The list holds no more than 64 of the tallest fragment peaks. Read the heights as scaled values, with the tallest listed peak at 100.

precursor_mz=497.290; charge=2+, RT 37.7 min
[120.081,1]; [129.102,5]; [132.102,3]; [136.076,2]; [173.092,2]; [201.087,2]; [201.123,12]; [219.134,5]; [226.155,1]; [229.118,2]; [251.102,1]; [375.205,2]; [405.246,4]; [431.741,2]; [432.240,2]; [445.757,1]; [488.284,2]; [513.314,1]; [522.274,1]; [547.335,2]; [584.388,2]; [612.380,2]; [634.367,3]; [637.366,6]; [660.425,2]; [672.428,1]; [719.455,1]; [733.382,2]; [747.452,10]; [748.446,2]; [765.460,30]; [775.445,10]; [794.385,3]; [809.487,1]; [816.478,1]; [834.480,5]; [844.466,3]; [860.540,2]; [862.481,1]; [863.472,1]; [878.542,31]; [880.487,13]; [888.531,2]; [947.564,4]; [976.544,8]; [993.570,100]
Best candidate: DIKRVYSL
Confidence: very strong, 99%
Chemical formula: C45H76N12O13 | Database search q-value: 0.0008 | Source protein: RuvB-like 2 (RUVBL2, Q9Y230) | Position in protein: 425-432 | Taxon: Homo sapiens | Neutral mass: 992.565 Da
Fragment assignments: y1 132.10 | imm Y 136.08 | a2 201.12 | y2 219.13 | b2 229.12 | int(YS) 251.10 | b7²⁺ 431.74 | parent-H2O²⁺ 488.28 | b4 513.31 | int(KRVY) 547.34 | a5 584.39 | b5 612.38 | y5 637.37 | y6-H2O 747.45 | y6 765.46 | b6 775.45 | a7 834.48 | b7-H2O 844.47 | y7-H2O 860.54 | b7 862.48 | y7 878.54 | parent 993.57

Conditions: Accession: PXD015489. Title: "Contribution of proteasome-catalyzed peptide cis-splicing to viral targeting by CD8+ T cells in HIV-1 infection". In terms of species, the sample is from Homo sapiens. The peptides were not produced by a protease digestion step. Note that the instrument was Orbitrap Fusion Lumos.